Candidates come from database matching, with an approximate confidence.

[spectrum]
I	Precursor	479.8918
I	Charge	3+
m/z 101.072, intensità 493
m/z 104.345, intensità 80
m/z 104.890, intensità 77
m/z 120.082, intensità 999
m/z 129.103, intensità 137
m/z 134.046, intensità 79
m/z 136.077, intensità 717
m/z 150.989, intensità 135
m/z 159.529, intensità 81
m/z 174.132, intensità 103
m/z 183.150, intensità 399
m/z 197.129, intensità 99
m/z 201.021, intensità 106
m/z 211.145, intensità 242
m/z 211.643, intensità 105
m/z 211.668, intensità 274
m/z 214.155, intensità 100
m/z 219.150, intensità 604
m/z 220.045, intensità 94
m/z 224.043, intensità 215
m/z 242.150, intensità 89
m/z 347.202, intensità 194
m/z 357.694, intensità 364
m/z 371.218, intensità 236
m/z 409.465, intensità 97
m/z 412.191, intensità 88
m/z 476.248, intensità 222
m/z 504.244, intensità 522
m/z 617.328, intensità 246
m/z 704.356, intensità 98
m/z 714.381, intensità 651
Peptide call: ANADQAYDLETAR (confidence 90%)
PTMs: none | Calculated monoisotopic mass: 1436.6532 Da | Protein: Flotillin-like protein FloT (floT, O32076) | Residues: 267-279 | Taxon: Bacillus subtilis | Measured neutral mass: 1436.654 Da
Explained peaks: imm. Y = 136.077, imm. Q = 101.072, y4+ = 476.248, y3+ = 347.202, y6+ = 704.356

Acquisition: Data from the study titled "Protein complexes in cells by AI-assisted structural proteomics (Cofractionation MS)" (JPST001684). organism=Bacillus subtilis subsp. subtilis str. 168. Sample details: strain: 168. Peptides were generated by digestion with trypsin. Analysis was carried out on Q Exactive.